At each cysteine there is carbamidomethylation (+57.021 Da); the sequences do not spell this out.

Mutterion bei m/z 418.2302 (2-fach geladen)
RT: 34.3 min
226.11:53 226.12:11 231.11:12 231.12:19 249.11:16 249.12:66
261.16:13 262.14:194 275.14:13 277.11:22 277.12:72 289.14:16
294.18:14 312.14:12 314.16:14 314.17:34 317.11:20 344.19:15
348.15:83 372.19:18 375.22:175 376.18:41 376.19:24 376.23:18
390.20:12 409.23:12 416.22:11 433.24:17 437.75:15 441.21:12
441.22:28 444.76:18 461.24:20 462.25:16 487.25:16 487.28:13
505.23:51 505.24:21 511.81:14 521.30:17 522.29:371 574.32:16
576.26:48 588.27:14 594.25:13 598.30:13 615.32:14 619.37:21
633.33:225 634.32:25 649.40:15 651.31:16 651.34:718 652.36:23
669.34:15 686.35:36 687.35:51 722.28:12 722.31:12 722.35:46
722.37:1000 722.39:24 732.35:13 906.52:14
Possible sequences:
#1 LAEFLDK: firm, 99%
PTMs: none
Chemical formula: C39H62N8O12
Error: -3.4 ppm
Share of listed intensity explained: 75%
Bond coverage: 5 of 6
Source protein: Uncharacterized protein (NEF87_002057, A0ABY6HTU5)
Location: 34-40
Taxon: Candidatus Lokiarchaeum
Precursor neutral mass: 834.446 Da
Ion assignments:
262.14: y2
375.22: y3
522.29: y4
651.34: y5
722.37: y6
314.17: b3
461.24: b4
574.32: b5
633.33: y5-18
409.23: precursor-18^2
261.16: internal FL
277.12: internal EF
348.15: internal AEF
376.19: internal FLD
505.23: internal EFLD

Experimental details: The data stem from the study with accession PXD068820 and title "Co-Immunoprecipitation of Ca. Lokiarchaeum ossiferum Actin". Organism(s): Candidatus Lokiarchaeum ossiferum. Enzyme used for proteolysis: trypsin. Acquisition was done on timsTOF HT.